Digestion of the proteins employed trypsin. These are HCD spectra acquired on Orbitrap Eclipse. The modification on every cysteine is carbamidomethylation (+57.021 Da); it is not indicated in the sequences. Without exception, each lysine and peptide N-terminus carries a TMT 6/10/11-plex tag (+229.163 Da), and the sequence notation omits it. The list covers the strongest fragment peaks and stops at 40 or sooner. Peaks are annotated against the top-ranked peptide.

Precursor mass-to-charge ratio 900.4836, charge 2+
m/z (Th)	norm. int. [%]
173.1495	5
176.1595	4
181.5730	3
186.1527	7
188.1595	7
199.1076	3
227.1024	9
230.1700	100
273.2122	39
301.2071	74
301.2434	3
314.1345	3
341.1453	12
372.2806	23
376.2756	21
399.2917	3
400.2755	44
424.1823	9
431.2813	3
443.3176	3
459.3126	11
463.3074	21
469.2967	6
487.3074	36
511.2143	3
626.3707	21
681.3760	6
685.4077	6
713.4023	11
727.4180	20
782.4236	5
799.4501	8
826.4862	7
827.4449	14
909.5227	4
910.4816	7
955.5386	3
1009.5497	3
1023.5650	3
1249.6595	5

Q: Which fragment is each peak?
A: 376.2756: y1+ +K; 463.3074: y2+ +S; 626.3707: y3+ +Y; 727.4180: y4+ +T; 826.4862: y5+ +V; 301.2071: b1+ +A; 400.2755: b2+ +V; 487.3074: b3+ +S; 713.4023: b5+ +PE; 827.4449: b6+ +N; 909.5227: y6-CH4SO+; 1023.5650: y7-CH4SO+; 1249.6595: y9-CH4SO+; 469.2967: b3-H2O+; 910.4816: b7-CH4SO+; 1009.5497: b8-CH4SO+; 273.2122: a1+; 372.2806: a2+; 459.3126: a3+; 685.4077: a5+; 799.4501: a6+; 199.1076: int(PE-CO); 227.1024: int(PE); 314.1345: int(SPE); 341.1453: int(PEN); 230.1700: intact tag

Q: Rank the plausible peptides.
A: AVSPENM[Oxidation]VTYSK
Probability: 0.99
Close rivals: none in contention

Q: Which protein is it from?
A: OX-2 membrane glycoprotein (Cd200, O54901), residues 69 to 80.